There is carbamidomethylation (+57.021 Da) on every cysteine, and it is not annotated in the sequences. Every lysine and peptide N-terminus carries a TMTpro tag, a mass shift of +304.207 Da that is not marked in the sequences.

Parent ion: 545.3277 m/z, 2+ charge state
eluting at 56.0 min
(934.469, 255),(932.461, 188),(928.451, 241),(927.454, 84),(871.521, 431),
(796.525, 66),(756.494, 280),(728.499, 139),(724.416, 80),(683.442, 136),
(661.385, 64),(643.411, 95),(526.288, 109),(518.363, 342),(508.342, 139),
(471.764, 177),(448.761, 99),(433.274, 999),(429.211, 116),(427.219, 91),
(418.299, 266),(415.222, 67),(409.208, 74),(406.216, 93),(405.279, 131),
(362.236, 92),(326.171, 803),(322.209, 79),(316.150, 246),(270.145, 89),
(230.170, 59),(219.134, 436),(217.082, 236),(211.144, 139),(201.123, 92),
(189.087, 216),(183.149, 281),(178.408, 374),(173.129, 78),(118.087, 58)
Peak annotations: 118.087 is y_1 +V | 219.134 is y_2 +T | 362.236 is b_1 +G | 433.274 is b_2 +A | 643.411 is b_4 +LP | 756.494 is b_5 +L | 871.521 is b_6 +D | 201.123 is y_2-H2O | 316.150 is y_3-H2O | 526.288 is y_5-H2O | 405.279 is a_2 | 518.363 is a_3 | 728.499 is a_5 | 183.149 is internal LP-CO | 189.087 is internal DT-CO | 211.144 is internal LP | 217.082 is internal DT | 326.171 is internal PLD | 427.219 is internal PLDT
Sequence: GALPLDTV
Confidence: firm
PTMs: only the fixed ones; Error: +0.6 ppm; Explained intensity: 65%; Backbone bonds with an ion: 6 of 7; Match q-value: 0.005; Protein: Endoplasmic reticulum resident protein 29 (ERP29, P30040); Location: 37-44; Measured neutral mass: 1088.641 Da; Cleavage: one end was not made by the enzyme

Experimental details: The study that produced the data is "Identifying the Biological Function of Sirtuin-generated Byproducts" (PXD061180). The sample under study is from Homo sapiens. Experimental condition: strain: HCT116; material: cell lysate; extract: soluble fraction after 48-58 °C heat gradient; multiplexed treatments: water control, O-acetyl-ADP-ribose, ADP-ribose, nicotinamide, NAD, AMP (1 mM each). Peptides were generated by digestion with trypsin. Spectra from Orbitrap Fusion Lumos, fragmentation method HCD.